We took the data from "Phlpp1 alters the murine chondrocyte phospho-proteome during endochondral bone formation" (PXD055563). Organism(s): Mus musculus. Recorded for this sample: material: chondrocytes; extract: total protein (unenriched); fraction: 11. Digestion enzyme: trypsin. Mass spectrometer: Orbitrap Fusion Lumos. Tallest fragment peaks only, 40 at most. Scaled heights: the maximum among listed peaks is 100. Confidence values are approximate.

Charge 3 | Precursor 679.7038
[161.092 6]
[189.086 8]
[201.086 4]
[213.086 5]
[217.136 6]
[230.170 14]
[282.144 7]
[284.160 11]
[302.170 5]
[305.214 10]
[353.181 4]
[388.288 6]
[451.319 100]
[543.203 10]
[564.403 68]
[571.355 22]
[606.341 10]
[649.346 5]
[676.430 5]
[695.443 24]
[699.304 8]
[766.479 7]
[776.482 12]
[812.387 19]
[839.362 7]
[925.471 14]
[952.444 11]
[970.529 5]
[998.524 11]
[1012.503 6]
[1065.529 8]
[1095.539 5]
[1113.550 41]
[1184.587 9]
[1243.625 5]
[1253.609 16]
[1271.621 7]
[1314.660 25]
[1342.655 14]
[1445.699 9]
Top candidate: TSILRPGGSEDASAMLK[+304.2071]
Confidence: firm
Alternatives: nothing close
Mods: a TMTpro tag on K17
Elemental formula: C80[13C]7H150N22[15N]2O29S
Calculated monoisotopic mass: 2036.0897 Da
Mass error: -0.1 ppm
Bonds covered: 10 of 16
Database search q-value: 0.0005
Residues whose order the peaks leave open: T1-S2, L4-R5, P6-E10
Labelled peaks:
ion	m/z
y1	451.319
y2	564.403
b11	1113.550
a14	1314.660
y3	695.443
b5	571.355
b13-H2O	1253.609
b14	1342.655
b3-H2O	284.160
b10	998.524
whole tag	305.214
int(PGGSED)	543.203
b12	1184.587
b2	189.086
b13	1271.621
y4	766.479
a2	161.092
a13	1243.625
a10	970.529
b3	302.170
b11-H2O	1095.539